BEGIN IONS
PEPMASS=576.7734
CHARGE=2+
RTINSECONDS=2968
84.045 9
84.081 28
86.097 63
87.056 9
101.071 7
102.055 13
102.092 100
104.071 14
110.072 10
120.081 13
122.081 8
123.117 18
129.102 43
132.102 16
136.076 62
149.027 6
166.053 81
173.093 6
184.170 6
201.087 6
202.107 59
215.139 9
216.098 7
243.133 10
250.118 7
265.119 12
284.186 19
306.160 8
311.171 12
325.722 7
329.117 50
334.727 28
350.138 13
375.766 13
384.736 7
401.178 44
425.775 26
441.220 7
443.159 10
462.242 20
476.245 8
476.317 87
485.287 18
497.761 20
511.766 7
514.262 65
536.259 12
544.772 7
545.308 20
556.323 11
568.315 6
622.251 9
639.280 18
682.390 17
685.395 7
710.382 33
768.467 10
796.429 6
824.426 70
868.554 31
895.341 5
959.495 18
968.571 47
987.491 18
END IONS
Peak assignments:
84.045: Imm-E-H2O
86.097: Imm-L/I
87.056: Imm-N
102.055: Imm-E
136.076: Imm-Y
166.053: y1
265.119: y2-CH4SO
306.160: b5²⁺
311.171: int PVN
329.117: y2
401.178: b3
443.159: y3
514.262: b4
544.772: precursor-CH4SO²⁺
622.251: y5-NH3
639.280: y5
682.390: a6
710.382: b6
796.429: a7
824.426: b7
959.495: a8
987.491: b8
Putative peptide: REDIPVNYM(ox)
Reliability: 0.99
Modified residues: oxidation on M9
Molecular formula: C49H77N13O17S
Monoisotopic mass: 1151.5281 Da
Explained intensity: 44%
Protein: Beta-hexosaminidase subunit alpha (HEXA, P06865)
Measured neutral mass: 1151.532 Da
Order not shown by the fragments: R1-D3

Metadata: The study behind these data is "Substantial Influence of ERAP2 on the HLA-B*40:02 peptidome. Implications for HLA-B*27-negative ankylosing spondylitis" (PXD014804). This one is from Homo sapiens. Sample details: strain: HMy2.C1R transfected with HLA-B*40:02; material: B lymphoblastoid cells; extract: HLA class I-bound peptides (W6/32 immunoaffinity, acid elution). Digestion: none; peptides measured without protease treatment. Fragment spectra were generated by HCD and measured on Q Exactive.